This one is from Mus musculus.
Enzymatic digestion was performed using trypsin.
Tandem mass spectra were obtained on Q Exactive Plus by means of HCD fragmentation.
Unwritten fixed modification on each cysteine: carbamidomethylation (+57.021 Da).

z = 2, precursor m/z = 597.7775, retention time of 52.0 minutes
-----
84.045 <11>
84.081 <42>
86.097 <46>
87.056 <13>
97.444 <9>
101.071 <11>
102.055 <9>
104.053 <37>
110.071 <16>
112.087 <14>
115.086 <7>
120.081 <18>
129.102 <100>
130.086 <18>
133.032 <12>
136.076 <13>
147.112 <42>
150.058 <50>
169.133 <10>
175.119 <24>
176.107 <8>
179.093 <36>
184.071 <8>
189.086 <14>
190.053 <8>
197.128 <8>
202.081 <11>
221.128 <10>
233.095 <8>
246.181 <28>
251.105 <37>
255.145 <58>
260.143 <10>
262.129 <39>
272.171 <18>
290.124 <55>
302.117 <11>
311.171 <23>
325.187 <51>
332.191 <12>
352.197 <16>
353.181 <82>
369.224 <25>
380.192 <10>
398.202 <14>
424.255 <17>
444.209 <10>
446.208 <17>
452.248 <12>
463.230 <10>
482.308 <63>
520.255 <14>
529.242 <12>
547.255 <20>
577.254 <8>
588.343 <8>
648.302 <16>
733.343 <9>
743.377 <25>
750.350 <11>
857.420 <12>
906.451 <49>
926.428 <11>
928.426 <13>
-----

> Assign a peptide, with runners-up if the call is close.
MKGETPVNSTM
P(correct): 0.99

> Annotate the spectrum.
immonium E-H2O = 84.045 | immonium K-NH3 = 84.081 | immonium N = 87.056 | immonium E = 102.055 | immonium M = 104.053 | y1 = 150.058 | y2-H2O = 233.095 | y2 = 251.105 | b2 = 260.143 | b4 = 446.208 | b5-H2O = 529.242 | b5 = 547.255 | y6 = 648.302 | b7 = 743.377 | b8 = 857.420

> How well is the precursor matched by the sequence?
The mass error is -1.3 ppm, as the calculated m/z is 597.7783.

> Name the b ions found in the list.
b2, b4, b5, b7 and b8.

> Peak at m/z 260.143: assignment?
The peak at m/z 260.143 comes from b2, that is, the first 2 residues (MK), charge 1+.